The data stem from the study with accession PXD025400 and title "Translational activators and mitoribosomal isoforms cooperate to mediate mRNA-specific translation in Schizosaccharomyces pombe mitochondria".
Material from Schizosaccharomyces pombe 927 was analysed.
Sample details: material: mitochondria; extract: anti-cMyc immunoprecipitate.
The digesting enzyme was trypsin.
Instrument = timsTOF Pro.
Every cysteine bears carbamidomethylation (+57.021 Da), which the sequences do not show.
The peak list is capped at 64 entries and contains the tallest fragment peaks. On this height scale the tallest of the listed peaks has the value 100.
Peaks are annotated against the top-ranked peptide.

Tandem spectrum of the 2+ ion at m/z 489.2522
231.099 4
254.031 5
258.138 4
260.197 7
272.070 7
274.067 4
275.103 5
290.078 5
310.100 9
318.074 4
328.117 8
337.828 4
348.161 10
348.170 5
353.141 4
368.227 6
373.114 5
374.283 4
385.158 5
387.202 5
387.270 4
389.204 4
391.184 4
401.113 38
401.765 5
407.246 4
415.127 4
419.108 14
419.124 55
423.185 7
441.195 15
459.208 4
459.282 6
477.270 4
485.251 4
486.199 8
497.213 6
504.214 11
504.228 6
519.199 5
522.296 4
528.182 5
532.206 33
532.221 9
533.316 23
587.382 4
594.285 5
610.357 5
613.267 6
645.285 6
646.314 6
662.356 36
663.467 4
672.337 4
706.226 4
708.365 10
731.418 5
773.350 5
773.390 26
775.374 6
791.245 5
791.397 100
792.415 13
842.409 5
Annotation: 260.197 -> y2 +LK | 533.316 -> y4 +CI | 662.356 -> y5 +E | 791.397 -> y6 +E | 773.390 -> y6-H2O | 387.202 -> y6-H2O++ | 401.113 -> internal EEC-H2O | 419.124 -> internal EEC | 532.206 -> internal EECI
Putative peptide: SVEECILK - 0.98
Mods: only the fixed ones | Explained intensity: 50% | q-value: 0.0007 | Protein: SWI/SNF and RSC complexes subunit ssr1 (ssr1, O13788) | Protein positions: 323-330 | Measured neutral mass: 976.490 Da | Residues the ladder does not order: S1-V2, C5-I6, L7-K8